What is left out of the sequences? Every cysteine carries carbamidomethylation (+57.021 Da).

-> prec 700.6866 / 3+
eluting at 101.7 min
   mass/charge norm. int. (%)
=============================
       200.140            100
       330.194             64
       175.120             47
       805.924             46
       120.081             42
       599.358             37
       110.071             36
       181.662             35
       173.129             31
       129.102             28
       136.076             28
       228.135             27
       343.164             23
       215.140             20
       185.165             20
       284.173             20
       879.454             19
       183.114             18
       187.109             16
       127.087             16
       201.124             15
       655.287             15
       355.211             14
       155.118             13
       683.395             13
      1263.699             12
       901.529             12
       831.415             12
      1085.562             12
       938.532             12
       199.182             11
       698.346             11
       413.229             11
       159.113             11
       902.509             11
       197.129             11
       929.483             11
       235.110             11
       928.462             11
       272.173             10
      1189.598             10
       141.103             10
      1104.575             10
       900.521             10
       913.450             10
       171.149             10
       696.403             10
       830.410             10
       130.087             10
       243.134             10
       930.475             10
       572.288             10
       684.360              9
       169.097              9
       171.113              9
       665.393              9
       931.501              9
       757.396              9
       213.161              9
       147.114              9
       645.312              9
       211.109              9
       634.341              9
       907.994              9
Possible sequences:
* NIDFPSYTSHELVEIAHK [99%]
Modifications: none
Precursor mass error: +2.7 ppm
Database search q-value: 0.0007
Source protein: ESX-3 secretion system protein EccA3 (eccA3, P9WPI3)
Location: 509-526
Taxon: Mycobacterium tuberculosis
Observed mass: 2099.038 Da
Order not shown by the fragments: N1-I2, S6-Y7, T8-H10, E11-L12, V13-I15
Annotation: 110.071: imm(H), 120.081: imm(F), 129.102: y1-18, 130.087: y1-17, 136.076: imm(Y), 147.114: y1, 200.140: a2, 211.109: b2-17, 228.135: b2, 284.173: y2, 343.164: b3, 355.211: y3, 696.403: y6, 757.396: y13^2, 805.924: y14^2, 879.454: y15^2, 928.462: y16-17^2, 938.532: y8, 1263.699: y11

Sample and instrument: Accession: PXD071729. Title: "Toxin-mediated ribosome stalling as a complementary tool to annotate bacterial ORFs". Sample from Mycobacterium tuberculosis H37Rv. Proteolytic enzyme: trypsin. Tandem mass spectra were obtained on Orbitrap Eclipse.